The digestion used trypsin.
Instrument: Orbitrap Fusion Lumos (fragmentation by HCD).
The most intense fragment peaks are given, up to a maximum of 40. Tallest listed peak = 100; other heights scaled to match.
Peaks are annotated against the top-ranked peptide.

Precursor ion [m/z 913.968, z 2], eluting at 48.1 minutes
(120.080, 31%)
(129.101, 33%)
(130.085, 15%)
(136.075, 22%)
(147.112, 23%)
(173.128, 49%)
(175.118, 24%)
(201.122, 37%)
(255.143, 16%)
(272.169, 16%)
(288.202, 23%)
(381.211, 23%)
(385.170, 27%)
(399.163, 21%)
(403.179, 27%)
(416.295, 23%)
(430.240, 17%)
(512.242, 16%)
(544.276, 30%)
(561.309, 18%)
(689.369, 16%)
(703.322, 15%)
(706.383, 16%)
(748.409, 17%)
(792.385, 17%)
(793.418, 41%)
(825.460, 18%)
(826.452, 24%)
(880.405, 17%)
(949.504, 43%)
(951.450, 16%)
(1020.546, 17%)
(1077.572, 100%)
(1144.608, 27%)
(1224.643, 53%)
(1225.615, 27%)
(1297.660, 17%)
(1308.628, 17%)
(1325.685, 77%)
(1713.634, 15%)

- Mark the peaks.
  {"y1+": 175.118, "y2+": 272.169, "y4+": 430.240, "y6+": 706.383, "y7+": 793.418, "y9+": 949.504, "y10+": 1020.546, "y11+": 1077.572, "y12+": 1224.643, "y13+": 1325.685, "b2+": 201.122, "b4+": 403.179, "y2-NH3+": 255.143, "y6-NH3+": 689.369, "b4-H2O+": 385.170, "a2+": 173.128, "imm F": 120.080, "imm Y": 136.075}

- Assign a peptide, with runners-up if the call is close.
  * SISDVTFGAGVSYIGTPR - 0.99

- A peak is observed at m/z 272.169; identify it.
  Identity of m/z 272.169: y2+ - the last 2 residues (PR), charge 1+.

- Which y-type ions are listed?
  y1, y2, y4, y6, y7, y9, y10, y11, y12 and y13.

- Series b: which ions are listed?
  b2 and b4.

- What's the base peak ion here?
  It is y11+ at m/z 1077.572: the last 11 residues (GAGVSYIGTPR), charge 1+.